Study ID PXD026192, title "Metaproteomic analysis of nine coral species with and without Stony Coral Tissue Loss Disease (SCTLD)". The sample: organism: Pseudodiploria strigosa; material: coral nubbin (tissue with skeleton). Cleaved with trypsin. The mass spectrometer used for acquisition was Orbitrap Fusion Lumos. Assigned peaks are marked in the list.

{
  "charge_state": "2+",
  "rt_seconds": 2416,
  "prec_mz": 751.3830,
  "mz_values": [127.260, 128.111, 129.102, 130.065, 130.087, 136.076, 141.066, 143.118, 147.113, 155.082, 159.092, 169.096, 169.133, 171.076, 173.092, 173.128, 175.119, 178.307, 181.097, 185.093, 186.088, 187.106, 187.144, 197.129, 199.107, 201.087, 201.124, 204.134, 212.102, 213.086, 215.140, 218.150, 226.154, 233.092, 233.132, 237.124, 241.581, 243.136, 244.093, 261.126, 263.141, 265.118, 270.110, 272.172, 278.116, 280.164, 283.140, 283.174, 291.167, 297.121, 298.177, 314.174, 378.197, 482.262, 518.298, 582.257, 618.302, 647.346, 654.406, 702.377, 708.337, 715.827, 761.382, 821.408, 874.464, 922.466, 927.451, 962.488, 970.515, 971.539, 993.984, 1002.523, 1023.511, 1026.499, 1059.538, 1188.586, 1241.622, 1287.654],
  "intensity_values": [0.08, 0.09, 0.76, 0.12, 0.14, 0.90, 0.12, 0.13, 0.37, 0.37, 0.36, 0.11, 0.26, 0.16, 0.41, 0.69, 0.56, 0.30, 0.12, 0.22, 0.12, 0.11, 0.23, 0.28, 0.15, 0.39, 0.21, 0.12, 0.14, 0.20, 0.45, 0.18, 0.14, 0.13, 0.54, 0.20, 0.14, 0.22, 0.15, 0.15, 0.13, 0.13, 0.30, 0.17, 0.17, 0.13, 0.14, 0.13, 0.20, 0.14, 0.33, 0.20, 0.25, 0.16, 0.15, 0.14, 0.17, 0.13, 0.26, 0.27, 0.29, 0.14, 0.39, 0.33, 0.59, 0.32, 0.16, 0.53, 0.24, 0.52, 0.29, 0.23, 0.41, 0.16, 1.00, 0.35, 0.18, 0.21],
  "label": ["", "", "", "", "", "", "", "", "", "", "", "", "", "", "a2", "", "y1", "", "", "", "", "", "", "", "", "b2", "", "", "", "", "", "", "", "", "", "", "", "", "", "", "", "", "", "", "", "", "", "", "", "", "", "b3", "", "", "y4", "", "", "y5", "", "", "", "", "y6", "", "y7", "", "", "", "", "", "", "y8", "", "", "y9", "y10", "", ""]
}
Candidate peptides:
#1 AELEGQLNETLER	very strong
Mods: none; Bonds covered: 9 of 12; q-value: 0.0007